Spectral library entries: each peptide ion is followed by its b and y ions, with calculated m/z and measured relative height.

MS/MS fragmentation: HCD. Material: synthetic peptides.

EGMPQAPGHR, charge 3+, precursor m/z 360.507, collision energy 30
(156.593 3) (y(2)²⁺),
(175.119 100) (y(1)),
(187.071 8) (b(2)),
(233.630 38) (y(4)²⁺),
(269.148 3) (y(5)²⁺),
(312.178 37) (y(2)),
(369.199 29) (y(3)),
(381.704 30) (y(7)²⁺),
(447.224 9) (y(8)²⁺),
(466.252 96) (y(4)),
(537.289 56) (y(5)),
(665.348 26) (y(6))

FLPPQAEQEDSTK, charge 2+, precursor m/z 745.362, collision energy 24
(147.113 1) (y(1)),
(248.160 1) (y(2)),
(261.160 3) (b(2)),
(335.193 1) (y(3)),
(358.213 1) (b(3)),
(450.219 1) (y(4)),
(455.265 1) (b(4)),
(566.759 2) (y(10)²⁺),
(615.286 100) (y(11)²⁺),
(671.828 1) (y(12)²⁺),
(907.400 1) (y(8)),
(1035.459 1) (y(9)),
(1132.512 3) (y(10)),
(1229.564 5) (y(11))

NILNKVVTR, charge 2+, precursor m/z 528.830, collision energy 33
(175.119 10) (y(1)),
(228.134 54) (b(2)),
(276.167 6) (y(2)),
(301.703 3) (y(5)²⁺),
(341.218 13) (b(3)),
(358.724 9) (y(6)²⁺),
(375.235 16) (y(3)),
(415.266 34) (y(7)²⁺),
(441.774 1) (b(8)²⁺),
(455.261 1) (b(4)),
(471.808 13) (y(8)²⁺),
(474.303 33) (y(4)),
(583.356 1) (b(5)),
(602.398 25) (y(5)),
(682.425 3) (b(6)),
(716.441 71) (y(6)),
(781.493 1) (b(7)),
(829.525 100) (y(7)),
(882.541 1) (b(8)),
(942.609 1) (y(8))